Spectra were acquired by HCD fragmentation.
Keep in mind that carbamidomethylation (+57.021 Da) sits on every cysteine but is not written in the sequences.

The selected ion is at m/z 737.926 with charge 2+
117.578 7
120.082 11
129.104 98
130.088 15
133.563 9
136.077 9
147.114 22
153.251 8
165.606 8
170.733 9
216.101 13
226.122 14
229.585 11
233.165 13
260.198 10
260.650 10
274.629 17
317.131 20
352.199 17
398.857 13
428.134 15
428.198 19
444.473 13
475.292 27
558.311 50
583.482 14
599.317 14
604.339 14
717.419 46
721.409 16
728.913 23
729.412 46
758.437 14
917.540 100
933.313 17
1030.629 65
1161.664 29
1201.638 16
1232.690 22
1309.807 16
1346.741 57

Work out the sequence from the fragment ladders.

Precursor record: m/z 737.926 | charge 2+ | neutral mass 1473.837 Da.

The y ions, taken from the C-terminus, build up from water plus a proton (19.018):
y1 147.114: +128.096 = K
y2 260.198: +113.084 = L/I
y4 475.292: +215.094 = a gap, perhaps N + T, or Q + S
y5 604.339: +129.047 = E
y6 717.419: +113.080 = L/I
y8 917.540: +200.121 = a gap, perhaps L/I + S, or T + V
y9 1030.629: +113.089 = L/I
y10 1161.664: +131.035 = M
y11 1232.690: +71.026 = A
y12 1346.741: +114.051 = N
Between the last y ion and the whole peptide (MH+): 128.10 = K

Stepping through the b ions from the N-terminus, beginning from a proton (1.007):
b? 558.311: +557.304 = a gap, not read here
b? 758.437: +200.126 = a gap, perhaps L/I + S, or T + V

That gives KNAML<gap 200.126>LE<gap 215.094>LK; these steps do not settle the rest. Leu and Ile weigh the same, so both are written L.

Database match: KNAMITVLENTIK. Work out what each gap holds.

Gap 200.126 -> TV (200.116)
Gap 215.094 -> NT (215.091)
Calculated mass 1473.823 Da; observed 1473.837 Da.

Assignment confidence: 0.99
Peak identities:
147.114 y1
260.198 y2
475.292 y4
604.339 y5
717.419 y6
917.540 y8
1030.629 y9
1161.664 y10
1232.690 y11
1346.741 y12
558.311 b5
758.437 b7
129.104 y1-H2O
130.088 y1-NH3
226.122 b2-NH3
428.198 b4-NH3
599.317 b11-H2O++
728.913 parent-H2O++
729.412 parent-NH3++
216.101 int NT
317.131 int NAM